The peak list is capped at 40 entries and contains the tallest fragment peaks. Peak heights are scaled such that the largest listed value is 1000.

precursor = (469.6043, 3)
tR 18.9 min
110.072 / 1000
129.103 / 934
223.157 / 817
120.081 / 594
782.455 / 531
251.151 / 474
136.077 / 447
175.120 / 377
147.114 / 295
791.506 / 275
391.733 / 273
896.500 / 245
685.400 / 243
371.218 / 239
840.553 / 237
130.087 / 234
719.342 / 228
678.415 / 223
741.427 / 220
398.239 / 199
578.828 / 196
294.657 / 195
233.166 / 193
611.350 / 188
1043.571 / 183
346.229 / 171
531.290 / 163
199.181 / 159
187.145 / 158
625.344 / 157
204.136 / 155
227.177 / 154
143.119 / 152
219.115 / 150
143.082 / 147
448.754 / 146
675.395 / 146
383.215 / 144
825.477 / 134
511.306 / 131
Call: HILFNPPRVEGK
Chance of being right: 99%
Modifications: none
Formula: C65H103N19O16
Precursor mass error: +5.7 ppm
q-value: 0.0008
Protein match: Adenylate kinase (adk, A0A1M6DJV5)
Neutral mass: 1405.791 Da
Peptide ends: one end was not made by the enzyme
Stretches of unproven order: H1-I2, P7-E10
What each peak is: 110.072 Imm-H; 129.103 y_1-H2O; 223.157 a_2; 120.081 Imm-F; 782.455 y_7; 251.151 b_2; 147.114 y_1; 391.733 y_7++; 896.500 y_8; 685.400 y_6; 130.087 y_1-NH3; 578.828 y_10++; 1043.571 y_9; 346.229 b_3-H2O; 199.181 int. IL-CO; 625.344 b_5; 204.136 y_2; 227.177 int. IL; 448.754 y_8++; 383.215 y_7-NH3++; 511.306 b_4

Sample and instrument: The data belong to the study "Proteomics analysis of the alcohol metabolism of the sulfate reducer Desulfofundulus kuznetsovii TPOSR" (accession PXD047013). The sample was sourced from Desulfofundulus sp. TPOSR. Sample details: strain: TPOSR (DSM 110707); genome: GCF_011393055.1; material: cells; treatment: lactate (20 mM) as electron donor; time: mid-exponential phase. Digest: trypsin. Precursors were fragmented using HCD; instrument: Orbitrap Exploris 480.